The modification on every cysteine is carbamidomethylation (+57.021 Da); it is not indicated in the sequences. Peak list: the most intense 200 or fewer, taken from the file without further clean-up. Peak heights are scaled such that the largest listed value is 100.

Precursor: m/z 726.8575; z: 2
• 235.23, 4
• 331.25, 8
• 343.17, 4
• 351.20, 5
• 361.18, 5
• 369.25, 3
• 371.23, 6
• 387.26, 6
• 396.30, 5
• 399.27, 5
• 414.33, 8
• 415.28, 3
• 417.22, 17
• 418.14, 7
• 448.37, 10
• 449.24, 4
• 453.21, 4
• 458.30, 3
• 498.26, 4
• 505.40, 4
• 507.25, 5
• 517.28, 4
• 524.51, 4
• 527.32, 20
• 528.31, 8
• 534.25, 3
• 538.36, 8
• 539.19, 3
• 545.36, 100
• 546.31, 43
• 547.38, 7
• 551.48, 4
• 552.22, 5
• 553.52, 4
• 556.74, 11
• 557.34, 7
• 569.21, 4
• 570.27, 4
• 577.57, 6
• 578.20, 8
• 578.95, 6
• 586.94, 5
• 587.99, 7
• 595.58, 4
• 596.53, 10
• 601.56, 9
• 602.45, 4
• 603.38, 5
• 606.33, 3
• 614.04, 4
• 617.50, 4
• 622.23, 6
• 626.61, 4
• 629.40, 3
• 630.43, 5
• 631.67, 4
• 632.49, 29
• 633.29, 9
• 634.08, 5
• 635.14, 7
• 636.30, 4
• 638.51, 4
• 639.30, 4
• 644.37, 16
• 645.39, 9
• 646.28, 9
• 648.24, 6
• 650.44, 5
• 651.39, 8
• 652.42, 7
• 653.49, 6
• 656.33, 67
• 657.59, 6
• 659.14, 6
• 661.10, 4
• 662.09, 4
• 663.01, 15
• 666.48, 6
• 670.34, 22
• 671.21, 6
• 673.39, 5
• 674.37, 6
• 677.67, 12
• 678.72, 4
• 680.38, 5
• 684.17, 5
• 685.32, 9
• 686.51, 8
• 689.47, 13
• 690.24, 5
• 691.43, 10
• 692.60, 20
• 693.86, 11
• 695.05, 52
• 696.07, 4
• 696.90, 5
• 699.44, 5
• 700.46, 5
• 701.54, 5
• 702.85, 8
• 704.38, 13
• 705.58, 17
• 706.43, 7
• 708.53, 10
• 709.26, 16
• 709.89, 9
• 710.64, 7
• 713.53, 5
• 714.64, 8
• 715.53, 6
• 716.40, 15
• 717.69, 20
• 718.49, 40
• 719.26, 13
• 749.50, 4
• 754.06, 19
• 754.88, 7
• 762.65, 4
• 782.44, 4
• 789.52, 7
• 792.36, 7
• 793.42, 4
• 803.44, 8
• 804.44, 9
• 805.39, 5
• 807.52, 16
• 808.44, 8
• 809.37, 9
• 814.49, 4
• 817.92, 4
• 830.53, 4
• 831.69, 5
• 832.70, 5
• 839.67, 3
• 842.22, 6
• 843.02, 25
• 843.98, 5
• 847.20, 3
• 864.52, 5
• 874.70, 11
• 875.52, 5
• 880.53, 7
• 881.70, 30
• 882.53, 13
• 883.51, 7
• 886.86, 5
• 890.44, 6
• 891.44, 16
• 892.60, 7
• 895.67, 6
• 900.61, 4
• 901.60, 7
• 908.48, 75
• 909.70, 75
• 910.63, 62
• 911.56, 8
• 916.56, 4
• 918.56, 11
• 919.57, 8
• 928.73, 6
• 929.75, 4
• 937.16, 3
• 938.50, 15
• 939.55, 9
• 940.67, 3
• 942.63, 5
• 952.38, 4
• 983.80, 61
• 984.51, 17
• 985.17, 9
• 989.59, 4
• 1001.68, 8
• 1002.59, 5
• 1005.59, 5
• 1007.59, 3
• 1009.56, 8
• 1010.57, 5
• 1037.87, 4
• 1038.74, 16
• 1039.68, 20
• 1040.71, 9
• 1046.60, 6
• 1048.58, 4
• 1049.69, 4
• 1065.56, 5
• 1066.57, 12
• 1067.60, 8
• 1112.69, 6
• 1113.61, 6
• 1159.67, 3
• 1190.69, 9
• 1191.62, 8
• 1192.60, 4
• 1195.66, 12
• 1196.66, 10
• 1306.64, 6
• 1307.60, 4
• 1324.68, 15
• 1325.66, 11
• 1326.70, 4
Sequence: KEEQMYVPPGFK (prob. 99%)
Chemical formula: C67H101N15O19S
Theoretical neutral mass: 1451.7119 Da
Mass error: -7.9 ppm
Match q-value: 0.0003
Precursor neutral mass: 1451.700 Da
Order taken from the database: F11-K12
Assignments: 351.20 [y3], 369.25 [b3-H2O], 387.26 [b3], 448.37 [y4], 449.24 [y4 isotope], 498.26 [b4-NH3], 527.32 [y5-H2O], 528.31 [y5-H2O isotope], 545.36 [y5], 546.31 [y5 isotope], 629.40 [b5-NH3], 644.37 [y6], 645.39 [y6 isotope], 663.01 [y11 2+], 792.36 [b6-NH3], 807.52 [y7], 808.44 [y7 isotope], 809.37 [b6], 890.44 [b7-H2O], 891.44 [b7-NH3], 892.60 [b7-NH3 isotope], 908.48 [b7], 938.50 [y8], 939.55 [y8 isotope], 1005.59 [b8], 1066.57 [y9], 1067.60 [y9 isotope], 1159.67 [b10], 1195.66 [y10], 1196.66 [y10 isotope], 1324.68 [y11], 1325.66 [y11 isotope]

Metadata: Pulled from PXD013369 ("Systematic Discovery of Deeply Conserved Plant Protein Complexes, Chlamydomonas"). The sample under study is from Chlamydomonas reinhardtii. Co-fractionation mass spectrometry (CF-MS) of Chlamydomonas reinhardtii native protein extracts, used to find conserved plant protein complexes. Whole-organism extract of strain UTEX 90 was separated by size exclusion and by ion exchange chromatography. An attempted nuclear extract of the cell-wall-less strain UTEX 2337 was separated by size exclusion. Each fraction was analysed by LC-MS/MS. Sample details: run type: fraction series; strain: UTEX 2337 (cell wall-less); material: whole cells; extract: nuclear extract (CelLytic PN kit); method: size exclusion fractionation (BioSep-SEC-s4000), Orbitrap Fusion; fraction: 34. Proteins were subjected to digestion with trypsin. Fragments were measured at unit resolution, so match them within 0.5 m/z.